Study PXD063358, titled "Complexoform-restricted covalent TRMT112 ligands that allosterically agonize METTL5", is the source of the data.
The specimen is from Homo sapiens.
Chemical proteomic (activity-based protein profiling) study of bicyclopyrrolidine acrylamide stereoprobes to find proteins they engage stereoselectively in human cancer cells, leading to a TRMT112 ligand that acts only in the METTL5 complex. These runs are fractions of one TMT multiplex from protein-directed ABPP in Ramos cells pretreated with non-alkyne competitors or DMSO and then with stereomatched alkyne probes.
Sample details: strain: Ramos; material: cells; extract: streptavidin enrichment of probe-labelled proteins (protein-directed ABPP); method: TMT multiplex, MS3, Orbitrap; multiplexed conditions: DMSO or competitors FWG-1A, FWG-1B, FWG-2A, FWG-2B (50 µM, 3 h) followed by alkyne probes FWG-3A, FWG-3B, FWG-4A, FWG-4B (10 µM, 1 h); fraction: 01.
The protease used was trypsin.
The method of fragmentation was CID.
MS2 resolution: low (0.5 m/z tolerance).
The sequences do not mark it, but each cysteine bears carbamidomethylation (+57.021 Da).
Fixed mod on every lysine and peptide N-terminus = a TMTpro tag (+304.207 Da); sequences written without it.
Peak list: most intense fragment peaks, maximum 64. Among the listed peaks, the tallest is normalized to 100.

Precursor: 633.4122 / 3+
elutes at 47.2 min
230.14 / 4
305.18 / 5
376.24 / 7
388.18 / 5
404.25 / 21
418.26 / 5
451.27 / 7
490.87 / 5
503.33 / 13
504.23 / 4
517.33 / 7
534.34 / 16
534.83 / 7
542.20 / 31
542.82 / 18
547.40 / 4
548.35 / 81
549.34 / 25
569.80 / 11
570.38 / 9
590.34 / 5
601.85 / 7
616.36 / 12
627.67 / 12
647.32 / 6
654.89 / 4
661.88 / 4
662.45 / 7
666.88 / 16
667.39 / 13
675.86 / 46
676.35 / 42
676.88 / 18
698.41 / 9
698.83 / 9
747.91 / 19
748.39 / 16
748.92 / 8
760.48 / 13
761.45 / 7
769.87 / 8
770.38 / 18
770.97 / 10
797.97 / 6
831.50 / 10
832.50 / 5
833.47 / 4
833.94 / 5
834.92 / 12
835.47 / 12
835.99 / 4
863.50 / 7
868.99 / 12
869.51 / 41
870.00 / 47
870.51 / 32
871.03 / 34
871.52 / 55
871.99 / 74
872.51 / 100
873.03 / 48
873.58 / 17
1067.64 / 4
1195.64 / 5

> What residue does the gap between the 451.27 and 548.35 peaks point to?
Subtraction gives 97.08, which matches the residue mass of proline (P) (97.05).

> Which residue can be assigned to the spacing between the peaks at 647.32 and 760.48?
Gap: 113.16 | Match: leucine or isoleucine (L/I) | Residue mass: 113.08

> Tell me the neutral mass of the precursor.
1897.215 Da, calculated as (m/z − 1.00728) × 3.

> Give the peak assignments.
y1 +K at 451.27 | y2 +P at 548.35 | y3²⁺ +K at 490.87 | y4 +S at 1067.64 | y4²⁺ at 534.34 | y5²⁺ +A at 569.80 | y7²⁺ +GI at 654.89 | y8²⁺ +S at 698.83 | y9²⁺ +V at 747.91 | b1 +V at 404.25 | b2 +V at 503.33 | b3 +S at 590.34 | b4 +G at 647.32 | b5 +I at 760.48 | b6 +A at 831.50 | b8²⁺ +SK at 675.86 | b8-H2O²⁺ at 666.88 | a1 at 376.24 | precursor-H2O³⁺ at 627.67 | b2 iso1 at 504.23 | y2 iso1 at 549.34 | b5 iso1 at 761.45 | b6 iso1 at 832.50

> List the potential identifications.
VVSGIASKPK (99%)